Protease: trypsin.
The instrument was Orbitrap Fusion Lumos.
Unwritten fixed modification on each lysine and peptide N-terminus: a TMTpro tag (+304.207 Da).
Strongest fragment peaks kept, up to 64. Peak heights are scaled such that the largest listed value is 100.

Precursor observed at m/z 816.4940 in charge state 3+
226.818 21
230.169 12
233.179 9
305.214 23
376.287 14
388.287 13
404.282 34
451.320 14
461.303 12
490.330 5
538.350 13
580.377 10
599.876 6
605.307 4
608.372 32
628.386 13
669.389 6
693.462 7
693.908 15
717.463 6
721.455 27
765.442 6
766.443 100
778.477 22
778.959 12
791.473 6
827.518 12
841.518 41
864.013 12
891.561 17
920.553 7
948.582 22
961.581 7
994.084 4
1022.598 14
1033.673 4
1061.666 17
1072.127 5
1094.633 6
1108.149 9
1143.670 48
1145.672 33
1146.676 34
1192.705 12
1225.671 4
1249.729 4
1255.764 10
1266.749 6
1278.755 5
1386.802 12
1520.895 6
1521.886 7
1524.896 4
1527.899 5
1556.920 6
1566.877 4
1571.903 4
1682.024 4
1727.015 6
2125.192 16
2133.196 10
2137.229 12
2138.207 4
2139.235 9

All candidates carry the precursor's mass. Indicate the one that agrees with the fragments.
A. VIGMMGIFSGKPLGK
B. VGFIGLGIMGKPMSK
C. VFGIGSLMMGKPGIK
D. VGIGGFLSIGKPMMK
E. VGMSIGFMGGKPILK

Answer: B, VGFIGLGIMGKPMSK. The matched b and y ions number 4 for A, 28 for B, 9 for C, 6 for D and 5 for E.

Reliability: 0.99
Peak annotations: 305.214 -> intact tag, 376.287 -> a(1), 404.282 -> b(1), 451.320 -> y(1), 461.303 -> b(2), 490.330 -> int(GK), 538.350 -> y(2), 580.377 -> a(3), 599.876 -> y(5)^2+, 608.372 -> b(3), 628.386 -> y(6)^2+, 669.389 -> y(3), 693.462 -> a(4), 693.908 -> y(7)^2+, 721.455 -> b(4), 766.443 -> y(4), 778.477 -> b(5), 778.959 -> y(9)^2+, 841.518 -> b(11)^2+, 864.013 -> y(11)^2+, 891.561 -> b(6), 920.553 -> y(12)^2+, 948.582 -> b(7), 994.084 -> y(13)^2+, 1022.598 -> y(14)^2+, 1033.673 -> a(8), 1061.666 -> b(8), 1192.705 -> b(9), 1249.729 -> b(10), 1255.764 -> y(6), 1386.802 -> y(7), 1556.920 -> y(9), 1682.024 -> b(11), 1727.015 -> y(11)